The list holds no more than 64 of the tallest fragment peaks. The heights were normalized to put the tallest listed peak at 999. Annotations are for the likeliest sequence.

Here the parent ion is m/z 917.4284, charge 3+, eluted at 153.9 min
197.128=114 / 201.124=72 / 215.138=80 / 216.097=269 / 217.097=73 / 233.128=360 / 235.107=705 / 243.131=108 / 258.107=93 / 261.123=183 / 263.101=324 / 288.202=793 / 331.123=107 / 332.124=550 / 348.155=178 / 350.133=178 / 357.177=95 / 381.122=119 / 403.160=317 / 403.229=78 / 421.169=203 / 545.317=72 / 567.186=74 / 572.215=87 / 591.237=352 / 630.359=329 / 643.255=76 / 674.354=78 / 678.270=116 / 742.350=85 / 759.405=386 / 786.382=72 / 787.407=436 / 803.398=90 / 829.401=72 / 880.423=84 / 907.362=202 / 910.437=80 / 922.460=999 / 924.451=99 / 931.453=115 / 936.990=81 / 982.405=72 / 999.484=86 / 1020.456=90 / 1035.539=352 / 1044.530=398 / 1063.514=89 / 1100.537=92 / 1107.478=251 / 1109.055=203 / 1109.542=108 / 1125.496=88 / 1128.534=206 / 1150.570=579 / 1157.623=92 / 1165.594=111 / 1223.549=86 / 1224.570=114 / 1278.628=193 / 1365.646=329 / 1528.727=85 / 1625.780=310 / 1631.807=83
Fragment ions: 288.202 [y2]; 403.229 [y3]; 630.359 [y5]; 759.405 [y6]; 922.460 [y7]; 1035.539 [y8]; 1150.570 [y9]; 1278.628 [y10]; 1528.727 [y12]; 1625.780 [y13]; 381.122 [b3]; 567.186 [b5]; 1125.496 [b11]; 907.362 [b9-18]; 1107.478 [b11-18]; 197.128 [internal TL-18]; 201.124 [internal SL]; 215.138 [internal TL]; 216.097 [internal SQ]; 233.128 [internal PY-28]; 261.123 [internal PY]; 331.123 [internal SQD]; 332.124 [internal YGE-18]; 348.155 [internal SPY]; 350.133 [internal YGE]; 357.177 [internal QDI]; 591.237 [internal PYSQD]
Peptide candidates: {"C[+57.0215]GYGESLGTLSPYSQDIYENLDLR": 0.99}
Modifications: carbamidomethylation on C1
Precursor mass error: +3.4 ppm
Backbone bonds with an ion: 12 of 23
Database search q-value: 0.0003
Source protein: Actin-binding LIM protein 3 (Ablim3, Q69ZX8)
Residues: 344-367
Taxon: Mus musculus
Observed mass: 2749.263 Da
Order not fixed by the main ion series: C1-Y3, G4-E5, S6-S11, Y13-S14, N20-L21, L23-R24

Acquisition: This sample is of Mus musculus origin. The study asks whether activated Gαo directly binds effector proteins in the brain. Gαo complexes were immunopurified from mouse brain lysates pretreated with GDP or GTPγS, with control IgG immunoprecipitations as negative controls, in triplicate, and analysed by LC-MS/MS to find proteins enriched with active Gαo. Proteins were digested with trypsin. Source instrument: Q Exactive Plus.